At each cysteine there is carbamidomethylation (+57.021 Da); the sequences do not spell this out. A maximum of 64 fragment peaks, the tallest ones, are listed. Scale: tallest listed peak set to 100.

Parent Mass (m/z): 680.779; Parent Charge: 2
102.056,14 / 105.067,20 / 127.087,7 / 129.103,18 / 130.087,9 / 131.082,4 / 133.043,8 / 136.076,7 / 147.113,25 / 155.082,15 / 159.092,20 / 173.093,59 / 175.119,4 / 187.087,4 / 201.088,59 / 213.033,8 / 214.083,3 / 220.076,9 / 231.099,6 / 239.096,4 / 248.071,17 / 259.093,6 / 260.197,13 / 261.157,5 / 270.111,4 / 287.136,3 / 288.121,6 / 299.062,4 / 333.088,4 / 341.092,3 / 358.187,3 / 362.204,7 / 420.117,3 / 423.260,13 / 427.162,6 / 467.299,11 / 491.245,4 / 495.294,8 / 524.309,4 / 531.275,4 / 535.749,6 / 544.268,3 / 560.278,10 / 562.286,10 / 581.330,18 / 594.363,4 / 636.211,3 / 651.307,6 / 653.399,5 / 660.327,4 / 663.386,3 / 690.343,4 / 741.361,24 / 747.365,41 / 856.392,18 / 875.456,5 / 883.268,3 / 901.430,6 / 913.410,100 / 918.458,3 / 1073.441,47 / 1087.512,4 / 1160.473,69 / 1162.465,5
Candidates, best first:
* AESCGDCGTYLK (secure)
Mods: only the fixed ones | Theoretical neutral mass: 1359.5435 Da | Share of listed intensity explained: 66% | Bond coverage: 10 of 11 | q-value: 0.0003 | Protein match: Protein FdhE homolog (fdhE, A0A377LQ54) | Residues: 252-263 | Stretches of unproven order: A1-E2
Fragment ions:
ion	m/z
y8	913.410
y10	1160.473
a2	173.093
b2	201.088
y9	1073.441
y1	147.113
y6	741.361
y5	581.330
y7	856.392
y1-H2O	129.103
int SC	248.071
imm E	102.056
y3	423.260
y2	260.197
y1-NH3	130.087
int SC-CO	220.076
imm C(cam)	133.043
imm Y	136.076
b3	288.121
b3-H2O	270.111
y4	524.309
int CGD	333.088
int SCGD	420.117

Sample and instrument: The sample comes from Enterobacter cloacae. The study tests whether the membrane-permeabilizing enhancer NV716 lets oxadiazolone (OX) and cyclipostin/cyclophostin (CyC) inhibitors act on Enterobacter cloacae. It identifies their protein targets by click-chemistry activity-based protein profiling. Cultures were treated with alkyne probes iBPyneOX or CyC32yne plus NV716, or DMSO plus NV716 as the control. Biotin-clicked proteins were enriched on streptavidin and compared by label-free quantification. Experimental condition: strain: ATCC 23355; material: cell lysate; extract: streptavidin enrichment of click-labelled proteins. Cleavage enzyme: trypsin. Tandem mass spectra were obtained on Q Exactive Plus. Fragments with a clear isotope pattern were recalculated as singly charged ions.